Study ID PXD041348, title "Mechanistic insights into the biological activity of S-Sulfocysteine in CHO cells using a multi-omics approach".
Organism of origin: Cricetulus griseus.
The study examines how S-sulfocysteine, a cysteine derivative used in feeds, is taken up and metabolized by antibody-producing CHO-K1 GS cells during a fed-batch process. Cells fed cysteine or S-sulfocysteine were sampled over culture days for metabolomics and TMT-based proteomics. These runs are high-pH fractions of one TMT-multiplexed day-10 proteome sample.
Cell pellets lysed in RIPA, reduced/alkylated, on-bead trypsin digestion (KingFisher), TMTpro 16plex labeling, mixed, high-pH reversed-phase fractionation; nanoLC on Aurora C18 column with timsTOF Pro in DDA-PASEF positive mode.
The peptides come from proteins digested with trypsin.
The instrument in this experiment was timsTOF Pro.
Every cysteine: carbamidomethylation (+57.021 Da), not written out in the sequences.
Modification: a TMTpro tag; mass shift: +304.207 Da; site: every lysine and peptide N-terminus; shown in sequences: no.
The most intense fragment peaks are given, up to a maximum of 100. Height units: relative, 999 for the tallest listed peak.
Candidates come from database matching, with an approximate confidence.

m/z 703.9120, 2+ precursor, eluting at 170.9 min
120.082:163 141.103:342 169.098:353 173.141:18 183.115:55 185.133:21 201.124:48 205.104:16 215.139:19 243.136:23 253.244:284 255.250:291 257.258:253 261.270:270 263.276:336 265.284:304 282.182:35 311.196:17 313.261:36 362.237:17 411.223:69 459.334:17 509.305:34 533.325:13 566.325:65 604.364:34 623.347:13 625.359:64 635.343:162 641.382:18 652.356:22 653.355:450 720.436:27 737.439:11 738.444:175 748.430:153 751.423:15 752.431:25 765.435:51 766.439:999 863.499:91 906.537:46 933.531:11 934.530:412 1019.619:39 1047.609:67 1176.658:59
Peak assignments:
ion	m/z
y6	641.382
b1 +G	362.237
b2 +F	509.305
b3 +G	566.325
b4 +S	653.355
b5 +L	766.439
b6 +P	863.499
b7 +A	934.530
b8 +L	1047.609
b9 +E	1176.658
b4-H2O	635.343
b5-H2O	748.430
a4	625.359
a5	738.444
a7	906.537
a8	1019.619
int(PA-CO)	141.103
int(PA)	169.098
int(SL)	201.124
int(LE-CO)	215.139
int(LE)	243.136
int(LPA)	282.182
int(PALE)	411.223
F immonium	120.082
ID: GFGSLPALEVL, 0.99
PTMs: only the fixed ones; Molecular formula: C60[13C]7H108N12[15N]2O18; Calculated monoisotopic mass: 1405.8142 Da; Error: -3.3 ppm; Bonds covered: 9 of 10; Source protein: Ras suppressor protein 1 (Rsu1, G3HN65); Species: Cricetulus griseus; Measured neutral mass: 1405.809 Da; Specificity: one end was not made by the enzyme; Order not fixed by the main ion series: V10-L11